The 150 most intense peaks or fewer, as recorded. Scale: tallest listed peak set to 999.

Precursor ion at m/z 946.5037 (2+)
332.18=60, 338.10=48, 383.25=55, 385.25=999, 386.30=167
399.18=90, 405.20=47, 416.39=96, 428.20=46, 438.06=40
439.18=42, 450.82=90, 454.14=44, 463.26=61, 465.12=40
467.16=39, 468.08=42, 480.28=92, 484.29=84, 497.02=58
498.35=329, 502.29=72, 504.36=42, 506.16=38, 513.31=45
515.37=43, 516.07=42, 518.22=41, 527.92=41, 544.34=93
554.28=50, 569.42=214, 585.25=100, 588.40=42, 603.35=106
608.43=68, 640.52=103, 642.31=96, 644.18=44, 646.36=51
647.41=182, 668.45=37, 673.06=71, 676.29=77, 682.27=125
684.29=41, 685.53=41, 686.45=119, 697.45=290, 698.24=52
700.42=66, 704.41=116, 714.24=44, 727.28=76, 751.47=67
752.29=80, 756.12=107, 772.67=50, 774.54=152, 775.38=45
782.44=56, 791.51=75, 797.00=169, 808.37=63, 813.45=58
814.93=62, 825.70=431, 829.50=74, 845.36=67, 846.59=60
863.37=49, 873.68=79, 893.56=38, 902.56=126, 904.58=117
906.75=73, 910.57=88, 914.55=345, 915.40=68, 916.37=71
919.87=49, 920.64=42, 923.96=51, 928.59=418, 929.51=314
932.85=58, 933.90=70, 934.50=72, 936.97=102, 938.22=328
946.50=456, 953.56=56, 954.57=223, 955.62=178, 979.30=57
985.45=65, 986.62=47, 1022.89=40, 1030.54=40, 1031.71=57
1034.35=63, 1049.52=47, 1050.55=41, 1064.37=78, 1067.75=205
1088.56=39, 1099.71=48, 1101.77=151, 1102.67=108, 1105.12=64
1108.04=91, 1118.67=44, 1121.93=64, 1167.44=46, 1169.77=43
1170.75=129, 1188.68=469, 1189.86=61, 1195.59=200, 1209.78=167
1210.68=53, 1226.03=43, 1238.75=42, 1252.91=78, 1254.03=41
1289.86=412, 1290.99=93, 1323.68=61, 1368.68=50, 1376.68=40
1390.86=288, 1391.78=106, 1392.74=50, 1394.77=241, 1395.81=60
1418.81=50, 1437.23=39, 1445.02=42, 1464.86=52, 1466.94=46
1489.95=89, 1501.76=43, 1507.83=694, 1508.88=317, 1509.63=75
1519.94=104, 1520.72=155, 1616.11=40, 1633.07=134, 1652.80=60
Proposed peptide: MKLETTSFEQGAAIPLR
Confidence: 99%
Other possibilities: none
Modified residues: none
Molecular formula: C83H138N22O26S
Monoisotopic mass: 1890.9873 Da
Mass error: +2.9 ppm
Matched intensity: 44%
Bonds covered: 12 of 16
Neutral mass: 1890.993 Da
Order not fixed by the main ion series: M1-L3, P15-R17
Fragment annotation:
- y3 +PLR, 385.25
- y4 +I, 498.35
- y5 +A, 569.42
- y6 +A, 640.52
- y7 +G, 697.45
- y8 +Q, 825.70
- y9 +E, 954.57
- y10 +F, 1101.77
- y11 +S, 1188.68
- y12 +T, 1289.86
- y13 +T, 1390.86
- y14 +E, 1519.94
- b4, 502.29
- b5 +T, 603.35
- b6 +T, 704.41
- b7 +S, 791.51
- b10 +FEQ, 1195.59
- b12 +GA, 1323.68
- b13 +A, 1394.77
- b14 +I, 1507.83
- y4-H2O, 480.28
- y11-H2O, 1170.75
- y14-H2O, 1501.76
- b4-H2O, 484.29
- b6-H2O, 686.45
- b7-NH3, 774.54
- b9-H2O, 1049.52
- b13-H2O, 1376.68
- y3 iso1, 386.30
- b7-NH3 iso1, 775.38
- y10 iso1, 1102.67
- y11 iso1, 1189.86
- y12 iso1, 1290.99
- y13 iso1, 1391.78
- b13 iso1, 1395.81
- b14 iso1, 1508.88

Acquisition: The sample under study is from Cutibacterium granulosum DSM 20700. Proteolytic enzyme: trypsin. Acquisition: CID on Orbitrap Fusion Lumos. Fragment masses are of low resolution, good to about 0.5 m/z.